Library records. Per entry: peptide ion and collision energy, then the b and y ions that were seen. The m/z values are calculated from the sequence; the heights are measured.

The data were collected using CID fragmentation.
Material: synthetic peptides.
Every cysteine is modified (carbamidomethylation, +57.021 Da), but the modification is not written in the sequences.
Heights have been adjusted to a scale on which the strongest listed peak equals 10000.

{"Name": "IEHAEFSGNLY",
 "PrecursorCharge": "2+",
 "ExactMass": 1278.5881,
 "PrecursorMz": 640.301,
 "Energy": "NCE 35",
 "mz_values": [182.081, 295.165, 380.193, 451.230, 466.230, 493.222, 519.238, 549.764, 553.262, 580.273, 700.330, 727.341, 814.373, 871.394, 985.437, 1098.521],
 "intensity_values": [100, 600, 100, 100, 100, 1200, 200, 10000, 500, 900, 500, 1100, 500, 200, 2300, 1500],
 "ann": ["y1", "y2", "b3", "b4", "y4", "b9++", "y9++", "b10++", "y5", "b5", "y6", "b6", "b7", "b8", "b9", "b10"]}

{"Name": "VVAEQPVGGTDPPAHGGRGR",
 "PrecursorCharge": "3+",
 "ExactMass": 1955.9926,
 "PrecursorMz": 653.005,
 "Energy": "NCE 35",
 "mz_values": [199.144, 270.181, 399.224, 404.220, 445.263, 452.747, 510.260, 527.282, 560.784, 589.295, 617.805, 624.335, 639.343, 667.340, 710.380, 715.866, 723.404, 780.425, 785.386, 844.417, 879.935, 891.948, 904.486, 929.469, 1053.521],
 "intensity_values": [500, 500, 500, 100, 100, 4700, 700, 2400, 300, 1700, 1500, 1200, 200, 300, 200, 10000, 600, 2100, 300, 1400, 8999, 200, 1700, 400, 1500],
 "ann": ["b2", "b3", "b4", "y8++", "y4", "y9++", "y10++", "b5", "y11++", "y12++", "y13++", "b6", "y6", "y14++", "y7", "y15++", "b7", "b8", "b17++", "y17++", "y18++", "b19++", "y9", "y19++", "b11"]}

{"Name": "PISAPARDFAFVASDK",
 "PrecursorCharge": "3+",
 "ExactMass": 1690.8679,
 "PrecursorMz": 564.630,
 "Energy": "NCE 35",
 "mz_values": [211.144, 662.338, 697.857, 741.373, 797.915],
 "intensity_values": [300, 1100, 300, 10000, 600],
 "ann": ["b2", "y12++", "y13++", "y14++", "y15++"]}

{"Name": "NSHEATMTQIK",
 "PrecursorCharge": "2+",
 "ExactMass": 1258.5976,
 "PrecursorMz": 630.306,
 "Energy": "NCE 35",
 "mz_values": [260.197, 320.638, 339.141, 388.255, 468.184, 489.303, 500.711, 529.769, 539.221, 557.253, 573.285, 620.344, 640.269, 721.391, 771.309, 792.428, 872.357, 921.471, 1000.415, 1058.530, 1113.499],
 "intensity_values": [200, 100, 400, 200, 900, 600, 100, 10000, 600, 300, 1000, 1000, 200, 1100, 300, 2800, 200, 2500, 500, 300, 400],
 "ann": ["y2", "b6++", "b3", "y3", "b4", "y4", "b9++", "y9++", "b5", "b10++", "y10++", "y5", "b6", "y6", "b7", "y7", "b8", "y8", "b9", "y9", "b10"]}

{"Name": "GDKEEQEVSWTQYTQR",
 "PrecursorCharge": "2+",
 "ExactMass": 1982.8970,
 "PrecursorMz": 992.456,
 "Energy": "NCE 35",
 "mz_values": [404.225, 430.193, 559.236, 567.289, 687.294, 695.347, 777.863, 796.395, 816.337, 906.432, 915.405, 963.945, 982.474, 1002.437, 1069.506, 1168.575, 1188.517, 1289.564, 1297.617, 1417.623, 1425.676, 1554.718, 1580.686, 1681.734, 1683.761, 1809.793],
 "intensity_values": [700, 500, 600, 1300, 400, 1600, 200, 5000, 1000, 3601, 3301, 400, 2100, 300, 10000, 3799, 1600, 500, 2100, 700, 2100, 1600, 600, 200, 500, 400],
 "ann": ["y3", "b4", "b5", "y4", "b6", "y5", "y12++", "y6", "b7", "y14++", "b8", "y15++", "y7", "b9", "y8", "y9", "b10", "b11", "y10", "b12", "y11", "y12", "b13", "b14", "y13", "b15"]}

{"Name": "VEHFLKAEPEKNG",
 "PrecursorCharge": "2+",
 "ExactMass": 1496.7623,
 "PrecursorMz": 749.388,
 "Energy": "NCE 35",
 "mz_values": [318.177, 337.161, 366.177, 372.680, 447.220, 513.246, 526.282, 544.273, 566.803, 590.803, 626.330, 635.333, 654.851, 673.315, 699.854, 711.872, 754.425, 825.462, 872.447, 954.504, 985.531, 1051.557, 1132.600, 1180.600, 1269.659, 1308.695],
 "intensity_values": [1147, 328, 2458, 164, 328, 2131, 492, 7539, 328, 1147, 6230, 9019, 10000, 1147, 1311, 6558, 328, 1147, 2458, 9346, 3115, 328, 3770, 2788, 492, 328],
 "ann": ["y3", "y6++", "b3", "y7++", "y4", "b4", "b9++", "y5", "y10++", "b10++", "b5", "y11++", "b11++", "y6", "y12++", "b12++", "b6", "b7", "y8", "b8", "y9", "b9", "y10", "b10", "y11", "b11"]}

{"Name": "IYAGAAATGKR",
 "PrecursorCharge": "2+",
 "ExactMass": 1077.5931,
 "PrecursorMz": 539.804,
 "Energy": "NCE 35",
 "mz_values": [277.155, 302.182, 303.214, 337.701, 360.235, 366.212, 401.730, 405.213, 476.250, 483.262, 532.320, 547.287, 603.357, 674.394, 802.453, 965.516],
 "intensity_values": [1400, 200, 200, 600, 200, 300, 9102, 700, 900, 9600, 2400, 100, 5000, 5601, 10000, 700],
 "ann": ["b2", "y6++", "y2", "y7++", "y3", "y8++", "y9++", "b4", "b5", "y10++", "y5", "b6", "y6", "y7", "y9", "y10"]}